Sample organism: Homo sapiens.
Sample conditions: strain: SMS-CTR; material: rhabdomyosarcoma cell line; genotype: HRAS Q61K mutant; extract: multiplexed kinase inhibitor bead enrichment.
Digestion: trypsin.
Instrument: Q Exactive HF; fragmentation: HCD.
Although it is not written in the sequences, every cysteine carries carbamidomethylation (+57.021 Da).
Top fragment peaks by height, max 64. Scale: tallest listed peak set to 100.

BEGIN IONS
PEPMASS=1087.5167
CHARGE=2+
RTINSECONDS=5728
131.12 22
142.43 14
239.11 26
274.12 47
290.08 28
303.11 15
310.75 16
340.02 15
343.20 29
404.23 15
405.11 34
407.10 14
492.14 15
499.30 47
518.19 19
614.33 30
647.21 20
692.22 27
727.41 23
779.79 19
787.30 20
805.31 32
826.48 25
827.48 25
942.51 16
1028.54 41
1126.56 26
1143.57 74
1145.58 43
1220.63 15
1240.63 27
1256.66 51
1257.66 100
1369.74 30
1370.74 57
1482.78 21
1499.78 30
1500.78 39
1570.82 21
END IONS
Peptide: ICEDSAEILDSDVLDRPLN
Certainty: very high, 99%
Alternatives: n/a
Monoisotopic mass: 2173.0209 Da; Mass error: -0.9 ppm; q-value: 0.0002; Protein's organism: Homo sapiens; Precursor neutral mass: 2173.019 Da
Fragment ions: 1143.57 [y10], 1256.66 [y11], 499.30 [y4], 274.12 [b2], 1028.54 [y9], 405.11 [int(CED)], 805.31 [b7], 614.33 [y5], 1369.74 [y12], 343.20 [y3], 290.08 [int(CE)], 827.48 [y7 M+1], 826.48 [y7], 727.41 [y6], 787.30 [b7-H2O], 518.19 [b4], 492.14 [int(CEDS)]